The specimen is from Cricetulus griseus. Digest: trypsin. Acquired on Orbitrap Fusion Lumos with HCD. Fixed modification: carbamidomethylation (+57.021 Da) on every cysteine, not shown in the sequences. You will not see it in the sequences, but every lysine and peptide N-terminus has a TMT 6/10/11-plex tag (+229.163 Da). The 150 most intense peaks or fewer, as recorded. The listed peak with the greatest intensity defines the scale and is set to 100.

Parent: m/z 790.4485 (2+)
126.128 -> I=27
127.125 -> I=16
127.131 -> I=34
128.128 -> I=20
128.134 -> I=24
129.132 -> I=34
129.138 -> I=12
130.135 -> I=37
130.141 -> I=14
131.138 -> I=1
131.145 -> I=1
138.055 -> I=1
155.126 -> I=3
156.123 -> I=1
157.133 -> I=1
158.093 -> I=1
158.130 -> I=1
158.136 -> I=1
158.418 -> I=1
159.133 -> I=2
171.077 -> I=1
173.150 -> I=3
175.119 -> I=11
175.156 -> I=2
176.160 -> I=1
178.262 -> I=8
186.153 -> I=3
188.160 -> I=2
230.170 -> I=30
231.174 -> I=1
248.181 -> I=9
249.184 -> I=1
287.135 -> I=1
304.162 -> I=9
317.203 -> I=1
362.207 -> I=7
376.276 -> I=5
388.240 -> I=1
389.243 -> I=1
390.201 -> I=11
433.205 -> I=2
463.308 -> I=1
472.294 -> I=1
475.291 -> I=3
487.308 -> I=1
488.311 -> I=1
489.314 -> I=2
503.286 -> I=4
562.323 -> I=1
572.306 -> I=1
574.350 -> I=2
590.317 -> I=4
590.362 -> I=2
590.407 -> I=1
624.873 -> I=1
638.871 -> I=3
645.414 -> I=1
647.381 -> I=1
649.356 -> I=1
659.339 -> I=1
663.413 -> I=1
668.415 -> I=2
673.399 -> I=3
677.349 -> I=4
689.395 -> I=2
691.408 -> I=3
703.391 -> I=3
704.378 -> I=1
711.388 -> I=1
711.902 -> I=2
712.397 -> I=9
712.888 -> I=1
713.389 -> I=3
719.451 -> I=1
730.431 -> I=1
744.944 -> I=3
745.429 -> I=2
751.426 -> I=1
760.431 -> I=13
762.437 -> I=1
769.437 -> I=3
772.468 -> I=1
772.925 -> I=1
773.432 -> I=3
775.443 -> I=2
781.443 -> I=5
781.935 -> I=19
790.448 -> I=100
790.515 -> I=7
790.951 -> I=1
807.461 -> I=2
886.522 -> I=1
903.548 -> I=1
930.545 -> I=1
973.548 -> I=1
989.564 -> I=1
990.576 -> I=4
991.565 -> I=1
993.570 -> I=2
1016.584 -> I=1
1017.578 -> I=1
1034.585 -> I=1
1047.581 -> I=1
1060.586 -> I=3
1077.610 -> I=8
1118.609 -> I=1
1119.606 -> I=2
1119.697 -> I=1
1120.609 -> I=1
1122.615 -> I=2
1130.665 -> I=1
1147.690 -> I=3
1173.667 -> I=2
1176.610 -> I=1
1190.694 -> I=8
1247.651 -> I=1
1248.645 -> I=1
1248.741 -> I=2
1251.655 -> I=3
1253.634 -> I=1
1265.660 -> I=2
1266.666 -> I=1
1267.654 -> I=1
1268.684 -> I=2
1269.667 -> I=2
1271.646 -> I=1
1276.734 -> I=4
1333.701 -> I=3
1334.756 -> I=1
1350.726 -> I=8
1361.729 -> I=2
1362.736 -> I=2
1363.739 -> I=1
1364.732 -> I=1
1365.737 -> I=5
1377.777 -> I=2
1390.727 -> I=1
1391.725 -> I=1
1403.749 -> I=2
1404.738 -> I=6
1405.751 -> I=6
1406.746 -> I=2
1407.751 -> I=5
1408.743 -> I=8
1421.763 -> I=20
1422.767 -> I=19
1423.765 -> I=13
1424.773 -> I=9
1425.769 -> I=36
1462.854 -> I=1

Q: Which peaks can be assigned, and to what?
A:
ion	m/z
tag reporter	126.128
tag reporter	127.125
tag reporter	127.131
tag reporter	128.128
tag reporter	128.134
tag reporter	129.132
tag reporter	129.138
tag reporter	130.135
tag reporter	130.141
tag reporter	131.138
tag reporter	131.145
y1-NH3	158.093
y1	175.119
cleaved tag	230.170
cleaved tag isotope	231.174
y2-NH3	287.135
y2	304.162
a1	362.207
b1	390.201
y3	433.205
a2	475.291
b2	503.286
a3	562.323
b3-H2O	572.306
b6++	574.350
b3	590.317
b7++	638.871
internal-SSLK	645.414
a4	649.356
b4-H2O	659.339
b4	677.349
b8++	703.391
y4-NH3	773.432
prec-H2O++	781.443
prec-NH3++	781.935
prec++	790.448
prec++ isotope	790.951
y5-NH3	886.522
y5	903.548
y6-NH3	973.548
y6	990.576
y7-NH3	1060.586
y7	1077.610
a6	1119.697
b6-NH3	1130.665
b6	1147.690
y8-NH3	1173.667
y8	1190.694
a7	1248.741
b7	1276.734

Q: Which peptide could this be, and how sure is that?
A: {"CLSSLKEER": "high, 99%"}

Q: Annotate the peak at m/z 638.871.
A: The peak at m/z 638.871 belongs to b7++, i.e. the first 7 residues (CLSSLKE), charge 2+.